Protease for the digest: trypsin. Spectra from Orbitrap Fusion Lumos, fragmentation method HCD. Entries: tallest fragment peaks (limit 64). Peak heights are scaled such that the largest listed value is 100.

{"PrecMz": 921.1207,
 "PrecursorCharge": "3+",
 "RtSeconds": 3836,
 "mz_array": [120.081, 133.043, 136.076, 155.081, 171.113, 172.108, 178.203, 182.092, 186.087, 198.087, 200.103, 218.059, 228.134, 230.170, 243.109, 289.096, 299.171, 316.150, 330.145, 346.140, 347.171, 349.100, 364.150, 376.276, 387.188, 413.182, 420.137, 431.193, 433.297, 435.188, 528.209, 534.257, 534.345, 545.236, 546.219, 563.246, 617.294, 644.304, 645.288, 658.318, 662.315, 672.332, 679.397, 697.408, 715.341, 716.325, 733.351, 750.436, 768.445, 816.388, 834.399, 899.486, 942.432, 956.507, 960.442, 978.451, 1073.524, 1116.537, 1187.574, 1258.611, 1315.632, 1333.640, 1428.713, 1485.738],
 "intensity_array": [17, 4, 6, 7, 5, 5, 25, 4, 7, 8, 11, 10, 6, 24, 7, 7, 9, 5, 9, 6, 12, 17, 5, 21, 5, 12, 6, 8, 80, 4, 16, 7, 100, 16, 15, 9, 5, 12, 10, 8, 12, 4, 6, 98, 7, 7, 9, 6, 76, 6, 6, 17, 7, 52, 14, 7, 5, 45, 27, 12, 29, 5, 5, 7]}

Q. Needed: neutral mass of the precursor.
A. 2760.340 Da, calculated as (m/z − 1.00728) × 3.

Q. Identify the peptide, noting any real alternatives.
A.
1. QAFTDVATGSLGQGLGAAC[+57.0215]GMAYTGK[+229.1629] (confident)

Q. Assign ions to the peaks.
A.
ion	m/z
y3	534.345
y4	697.408
y2	433.297
y5	768.445
y7	956.507
y8	1116.537
y11	1315.632
y9	1187.574
tag ion	230.170
y1	376.276
y6	899.486
internal-C[+57.0215]GM	349.100
imm(F)	120.081
b5-H2O	545.236
b5-NH3	546.219
b10-H2O	960.442
y10	1258.611
b6	662.315
b6-H2O	644.304
b3	347.171
b2	200.103
internal-C[+57.0215]G	218.059
b6-NH3	645.288
b3-NH3	330.145
b5	563.246
b7	733.351
internal-LGQ	299.171
y11^2	658.318
b4-NH3	431.193
internal-GQ	186.087
internal-AC[+57.0215]G	289.096
b10	978.451
y13	1485.738
internal-GQG	243.109
b7-H2O	715.341
b7-NH3	716.325
imm(Y)	136.076
internal-GLG	228.134
b8-H2O	816.388
y4-H2O	679.397
y5-H2O	750.436
b8	834.399
internal-AC[+57.0215]GM	420.137
internal-FTD-H2O	346.140
internal-FTD	364.150
b11-H2O	1073.524
a2	172.108
internal-TDVA	387.188
internal-VA	171.113
b14	1333.640
internal-TDV	316.150
y12	1428.713
b2-H2O	182.092
imm(C(cam))	133.043
internal-AFTD	435.188

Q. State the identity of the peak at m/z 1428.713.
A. The ion observed at m/z 1428.713 is y12. It represents the last 12 residues (LGAACGMAYTGK), charge 1+.

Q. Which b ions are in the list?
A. b2, b3, b5, b6, b7, b8, b10 and b14.

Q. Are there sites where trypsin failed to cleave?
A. None were missed.

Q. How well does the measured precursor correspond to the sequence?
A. Theoretical m/z = 921.1211, thus error = -0.4 ppm.